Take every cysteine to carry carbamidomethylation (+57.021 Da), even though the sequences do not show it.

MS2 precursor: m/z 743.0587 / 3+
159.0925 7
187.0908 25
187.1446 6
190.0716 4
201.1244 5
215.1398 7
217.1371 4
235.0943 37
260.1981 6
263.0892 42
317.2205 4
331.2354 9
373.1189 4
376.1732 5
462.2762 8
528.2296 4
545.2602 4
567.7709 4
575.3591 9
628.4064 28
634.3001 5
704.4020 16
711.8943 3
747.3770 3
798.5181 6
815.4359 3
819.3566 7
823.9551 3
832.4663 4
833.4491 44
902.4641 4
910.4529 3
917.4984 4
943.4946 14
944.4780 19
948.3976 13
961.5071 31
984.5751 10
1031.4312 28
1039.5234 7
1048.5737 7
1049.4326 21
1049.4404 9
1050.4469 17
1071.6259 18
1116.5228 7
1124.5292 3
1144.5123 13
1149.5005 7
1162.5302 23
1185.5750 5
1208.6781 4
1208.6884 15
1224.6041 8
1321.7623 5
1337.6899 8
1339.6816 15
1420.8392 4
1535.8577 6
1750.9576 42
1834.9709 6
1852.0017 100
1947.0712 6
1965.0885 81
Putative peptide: MMITSQDVLHSWAVPTLGLK (prob. 99%)
Chemical formula: C100H163N25O28S2
Cleavages seen: 14 of 19
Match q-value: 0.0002
From protein: Cytochrome c oxidase subunit 2 (MT-CO2, P00403)
Measured neutral mass: 2226.154 Da
Order not fixed by the main ion series: S11-W12, A13-V14, P15-L17, L19-K20
Labelled peaks: 159.0925 -> immonium W, 187.1446 -> IT-CO internal, 215.1398 -> IT internal, 235.0943 -> a(2), 260.1981 -> y(2), 263.0892 -> b(2), 317.2205 -> y(3), 376.1732 -> b(3), 628.4064 -> y(6), 798.5181 -> y(8), 823.9551 -> y(15)-NH3^2+, 832.4663 -> y(15)^2+, 917.4984 -> y(17)-H2O^2+, 1048.5737 -> y(19)^2+, 1071.6259 -> y(10), 1208.6781 -> y(11), 1321.7623 -> y(12), 1420.8392 -> y(13), 1535.8577 -> y(14), 1750.9576 -> y(16), 1834.9709 -> y(17)-NH3, 1852.0017 -> y(17), 1947.0712 -> y(18)-H2O, 1965.0885 -> y(18)

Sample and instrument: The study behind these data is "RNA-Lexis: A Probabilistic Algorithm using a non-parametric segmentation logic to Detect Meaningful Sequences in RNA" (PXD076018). The origin of the sample is Homo sapiens. The digestion used trypsin. For these measurements the instrument was Orbitrap Exploris 480. Multiply charged fragments may be listed at their singly charged m/z, since the data were charge-deconvoluted.